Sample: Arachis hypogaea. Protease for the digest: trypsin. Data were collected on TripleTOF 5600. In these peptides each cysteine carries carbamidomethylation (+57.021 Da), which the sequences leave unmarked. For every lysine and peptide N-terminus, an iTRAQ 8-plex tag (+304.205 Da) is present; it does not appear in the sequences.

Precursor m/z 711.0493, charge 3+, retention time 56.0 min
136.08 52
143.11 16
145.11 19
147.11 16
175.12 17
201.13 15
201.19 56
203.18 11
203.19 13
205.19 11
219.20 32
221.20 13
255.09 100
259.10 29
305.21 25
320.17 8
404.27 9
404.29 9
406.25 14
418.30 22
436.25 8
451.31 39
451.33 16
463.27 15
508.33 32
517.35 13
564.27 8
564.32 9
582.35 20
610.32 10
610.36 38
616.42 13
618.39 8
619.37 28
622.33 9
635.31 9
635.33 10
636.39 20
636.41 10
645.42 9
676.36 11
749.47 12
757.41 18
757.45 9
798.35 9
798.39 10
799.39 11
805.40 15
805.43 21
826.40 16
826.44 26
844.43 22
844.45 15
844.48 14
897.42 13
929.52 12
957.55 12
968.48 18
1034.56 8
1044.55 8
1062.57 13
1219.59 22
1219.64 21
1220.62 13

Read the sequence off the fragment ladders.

In neutral form, the 3+ precursor at m/z 711.0493 has a mass of 2130.126 Da.

y series (read from the C-terminus; start 19.018, water plus a proton):
y1 451.31: +432.29 = K(+304.21)
y2 508.33: +57.02 = G
y3 636.39: +128.06 = Q
y4 749.47: +113.08 = L/I
Gap from the last y ion to MH+: 1381.66 = an unassigned stretch

b ladder from the N-terminus, baseline proton = 1.007:
b1 406.25: +405.24 = T with the terminal +304.21
b2 463.27: +57.02 = G
b3 610.36: +147.09 = F
b4 757.41: +147.05 = F
b5 844.45: +87.04 = S
b6 957.55: +113.10 = L/I
b8 1219.64: +262.09 = possibly D + F, or M + M

Between the cleavages of b 1219.64 and y 749.47, by the precursor mass: 163.03 = Y

The steps fix TGFFSL<gap 262.09>YLQGK, where a mass stands for residues that they leave open. Any L could be I.

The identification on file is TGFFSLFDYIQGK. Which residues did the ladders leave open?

FD weighs 262.095, for the gap of 262.09.
The peptide's calculated mass is 2130.161 Da.

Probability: 99%
Fragment matches: [(305.21, "cleaved tag"), (406.25, "b1"), (451.31, "y1"), (463.27, "b2"), (508.33, "y2"), (582.35, "a3"), (610.36, "b3"), (619.37, "y3-NH3"), (636.39, "y3"), (749.47, "y4"), (757.41, "b4"), (826.44, "b5-H2O"), (844.45, "b5"), (957.55, "b6"), (1219.64, "b8")]